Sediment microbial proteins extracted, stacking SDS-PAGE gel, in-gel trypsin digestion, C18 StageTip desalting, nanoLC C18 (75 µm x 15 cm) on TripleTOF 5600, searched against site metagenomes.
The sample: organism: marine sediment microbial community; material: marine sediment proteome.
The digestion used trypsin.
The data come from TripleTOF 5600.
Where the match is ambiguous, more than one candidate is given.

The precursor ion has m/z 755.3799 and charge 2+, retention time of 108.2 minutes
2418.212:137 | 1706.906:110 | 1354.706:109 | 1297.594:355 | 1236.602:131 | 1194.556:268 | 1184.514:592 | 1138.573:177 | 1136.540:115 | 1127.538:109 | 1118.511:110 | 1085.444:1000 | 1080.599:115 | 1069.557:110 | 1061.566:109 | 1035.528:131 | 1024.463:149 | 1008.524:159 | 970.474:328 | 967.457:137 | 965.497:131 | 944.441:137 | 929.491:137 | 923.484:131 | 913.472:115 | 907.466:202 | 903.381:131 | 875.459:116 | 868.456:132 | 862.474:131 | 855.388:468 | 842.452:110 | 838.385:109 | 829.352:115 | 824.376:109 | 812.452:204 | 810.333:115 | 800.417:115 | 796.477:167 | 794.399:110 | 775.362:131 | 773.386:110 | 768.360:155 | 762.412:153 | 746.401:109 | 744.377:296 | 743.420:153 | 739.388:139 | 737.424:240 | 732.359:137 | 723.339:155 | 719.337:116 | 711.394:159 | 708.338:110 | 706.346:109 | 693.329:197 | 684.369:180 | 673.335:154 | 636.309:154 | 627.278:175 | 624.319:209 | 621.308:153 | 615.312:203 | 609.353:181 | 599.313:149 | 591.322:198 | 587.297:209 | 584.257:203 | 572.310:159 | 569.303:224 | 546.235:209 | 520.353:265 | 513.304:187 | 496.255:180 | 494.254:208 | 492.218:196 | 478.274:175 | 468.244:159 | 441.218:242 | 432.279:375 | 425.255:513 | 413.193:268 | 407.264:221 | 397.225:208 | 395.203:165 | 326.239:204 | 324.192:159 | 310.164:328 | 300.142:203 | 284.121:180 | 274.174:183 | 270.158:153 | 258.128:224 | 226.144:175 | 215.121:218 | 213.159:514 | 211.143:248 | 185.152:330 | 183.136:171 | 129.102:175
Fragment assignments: 441.218 [y3 +MYK] | 768.360 [y6 +PTE] | 855.388 [y7 +S] | 1085.444 [y9 +DD] | 1184.514 [y10 +V] | 1297.594 [y11 +I] | 213.159 [b2 +VL] | 326.239 [b3 +I] | 129.102 [y1-H2O]
Peptide candidates:
1. VLIVDDSPTEMYK	99%
Formula: C67H108N14O23S
Error: +1.3 ppm
Explained intensity: 19%
Cleavages seen: 6 of 12
Residues the ladder does not order: V1-L2, P8-E10, M11-K13